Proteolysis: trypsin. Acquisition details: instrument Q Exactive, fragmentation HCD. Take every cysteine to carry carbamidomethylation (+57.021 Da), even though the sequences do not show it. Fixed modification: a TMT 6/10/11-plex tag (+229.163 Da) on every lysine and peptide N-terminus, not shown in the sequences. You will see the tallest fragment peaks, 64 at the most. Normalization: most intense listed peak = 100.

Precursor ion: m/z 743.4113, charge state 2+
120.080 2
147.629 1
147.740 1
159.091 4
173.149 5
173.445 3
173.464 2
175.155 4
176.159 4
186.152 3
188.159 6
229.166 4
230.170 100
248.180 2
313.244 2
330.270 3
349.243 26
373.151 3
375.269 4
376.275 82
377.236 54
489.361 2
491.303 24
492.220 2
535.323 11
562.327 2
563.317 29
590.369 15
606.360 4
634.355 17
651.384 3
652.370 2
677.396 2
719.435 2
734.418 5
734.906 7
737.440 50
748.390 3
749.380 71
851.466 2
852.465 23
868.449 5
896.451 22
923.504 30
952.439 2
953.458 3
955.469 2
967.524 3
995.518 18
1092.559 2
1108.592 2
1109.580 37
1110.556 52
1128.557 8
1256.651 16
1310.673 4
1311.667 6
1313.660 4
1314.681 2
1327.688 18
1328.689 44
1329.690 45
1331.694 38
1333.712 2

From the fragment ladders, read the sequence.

The precursor has m/z 743.4113 and charge 2+, which gives a neutral mass of 1484.808 Da.

y ladder, starting at 19.018 for water plus a proton, read from the C-terminus:
y1 376.275: +357.257 = K(+229.16)
y2 491.303: +115.028 = D
y3 590.369: +99.066 = V
y4 737.440: +147.071 = F
y5 852.465: +115.025 = D
y6 923.504: +71.039 = A
y7 1109.580: +186.076 = W
End of the y ladder to MH+: 376.24 = F with the terminal +229.16

The b series is read from the N-terminus and starts from a proton (1.007):
b1 377.236: +376.229 = F with the terminal +229.16
b2 563.317: +186.081 = W
b3 634.355: +71.038 = A
b4 749.380: +115.025 = D
b5 896.451: +147.071 = F
b6 995.518: +99.067 = V
Between the last b ion and the whole peptide (MH+ - H2O): 472.29 = a gap that may be D + K(+229.16) (this step gives no order)

The match is FWADFVDK (calculated mass 1484.807 Da).

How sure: high, 99%
Fragment assignments:
m/z 376.28: y1
m/z 491.30: y2
m/z 590.37: y3
m/z 737.44: y4
m/z 852.47: y5
m/z 923.50: y6
m/z 1109.58: y7
m/z 377.24: b1
m/z 563.32: b2
m/z 634.36: b3
m/z 749.38: b4
m/z 896.45: b5
m/z 995.52: b6
m/z 719.44: y4-H2O
m/z 1092.56: y7-NH3
m/z 349.24: a1
m/z 535.32: a2
m/z 606.36: a3
m/z 868.45: a5
m/z 967.52: a6
m/z 373.15: internal-WAD
m/z 120.08: imm. F
m/z 159.09: imm. W
m/z 230.17: intact tag